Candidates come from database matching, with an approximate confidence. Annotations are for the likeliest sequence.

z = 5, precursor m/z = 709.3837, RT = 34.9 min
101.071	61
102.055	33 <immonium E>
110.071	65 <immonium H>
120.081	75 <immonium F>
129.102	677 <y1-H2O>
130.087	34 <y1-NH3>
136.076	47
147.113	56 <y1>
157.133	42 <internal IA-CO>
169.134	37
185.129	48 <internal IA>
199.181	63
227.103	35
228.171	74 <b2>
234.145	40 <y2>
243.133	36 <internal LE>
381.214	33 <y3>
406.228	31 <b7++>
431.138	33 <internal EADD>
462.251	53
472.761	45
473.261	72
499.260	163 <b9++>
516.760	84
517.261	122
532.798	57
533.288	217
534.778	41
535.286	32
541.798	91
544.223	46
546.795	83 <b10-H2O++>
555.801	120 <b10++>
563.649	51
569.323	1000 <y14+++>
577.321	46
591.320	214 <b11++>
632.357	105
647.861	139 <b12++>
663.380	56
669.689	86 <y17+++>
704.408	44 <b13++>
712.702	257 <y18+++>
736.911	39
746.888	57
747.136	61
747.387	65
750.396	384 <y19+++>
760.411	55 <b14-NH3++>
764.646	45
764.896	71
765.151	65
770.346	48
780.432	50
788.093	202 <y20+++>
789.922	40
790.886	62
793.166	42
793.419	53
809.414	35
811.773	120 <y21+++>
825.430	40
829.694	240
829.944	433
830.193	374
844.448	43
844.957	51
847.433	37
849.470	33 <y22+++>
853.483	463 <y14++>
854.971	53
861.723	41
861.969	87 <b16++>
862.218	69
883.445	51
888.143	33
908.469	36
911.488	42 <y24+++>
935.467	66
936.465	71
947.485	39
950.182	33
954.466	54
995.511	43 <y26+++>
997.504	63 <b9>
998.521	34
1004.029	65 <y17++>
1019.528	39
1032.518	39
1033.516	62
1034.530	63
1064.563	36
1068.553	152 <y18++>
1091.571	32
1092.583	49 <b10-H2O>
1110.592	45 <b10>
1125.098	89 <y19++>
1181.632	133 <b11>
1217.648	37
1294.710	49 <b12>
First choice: VKFIAHDADLALLEADDPRPFKGIRPFEFSK - very likely, 90%
Monoisotopic mass: 3541.8722 Da
Precursor error: +2.8 ppm
Cleavages seen: 14 of 30
Observed mass: 3541.882 Da

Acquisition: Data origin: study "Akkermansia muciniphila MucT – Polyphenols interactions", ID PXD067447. Organism(s): Akkermansia muciniphila ATCC BAA-835. Recorded for this sample: strain: MucT (ATCC BAA-835); material: cells; medium: basal medium; treatment: vehicle control; time: 21 h. Digestion protease: trypsin. Run on Orbitrap Exploris 480, fragmented with HCD.